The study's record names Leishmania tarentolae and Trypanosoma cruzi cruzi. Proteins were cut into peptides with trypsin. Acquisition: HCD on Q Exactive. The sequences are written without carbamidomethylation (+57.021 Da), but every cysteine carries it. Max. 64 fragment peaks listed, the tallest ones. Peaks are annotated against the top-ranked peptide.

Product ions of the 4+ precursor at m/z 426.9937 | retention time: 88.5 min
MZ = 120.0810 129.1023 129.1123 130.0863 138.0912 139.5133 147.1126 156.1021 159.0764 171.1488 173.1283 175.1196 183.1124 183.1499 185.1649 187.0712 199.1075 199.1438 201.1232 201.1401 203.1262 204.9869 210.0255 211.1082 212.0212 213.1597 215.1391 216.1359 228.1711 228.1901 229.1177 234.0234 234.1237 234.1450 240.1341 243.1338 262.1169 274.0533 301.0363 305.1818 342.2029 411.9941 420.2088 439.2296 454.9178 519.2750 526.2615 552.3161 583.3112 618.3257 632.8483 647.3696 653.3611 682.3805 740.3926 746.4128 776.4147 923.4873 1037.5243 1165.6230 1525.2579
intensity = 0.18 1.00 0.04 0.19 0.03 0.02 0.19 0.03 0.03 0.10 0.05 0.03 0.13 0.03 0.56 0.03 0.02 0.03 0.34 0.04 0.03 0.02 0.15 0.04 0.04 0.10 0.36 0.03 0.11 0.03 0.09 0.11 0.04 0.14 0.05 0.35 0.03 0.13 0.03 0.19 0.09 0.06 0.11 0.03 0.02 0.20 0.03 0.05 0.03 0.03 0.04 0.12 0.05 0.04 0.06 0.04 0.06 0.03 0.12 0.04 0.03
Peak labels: 120.08 F immonium | 129.10 y1-H2O | 130.09 y1-NH3 | 147.11 y1 | 185.16 a2 | 213.16 b2 | 216.14 y2-H2O | 234.15 y2 | 305.18 y3 | 342.20 b3 | 420.21 y4 | 519.28 y5 | 583.31 y10++ | 632.85 y11++ | 647.37 y6 | 682.38 y12++ | 776.41 y7 | 923.49 y8 | 1037.52 y9 | 1165.62 y10
Candidate: VLEVVKNFEKVDASK
Est. probability: 0.99
Runners-up: -
Modifications: none
Intensity explained: 54%
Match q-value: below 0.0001
Precursor neutral mass: 1703.946 Da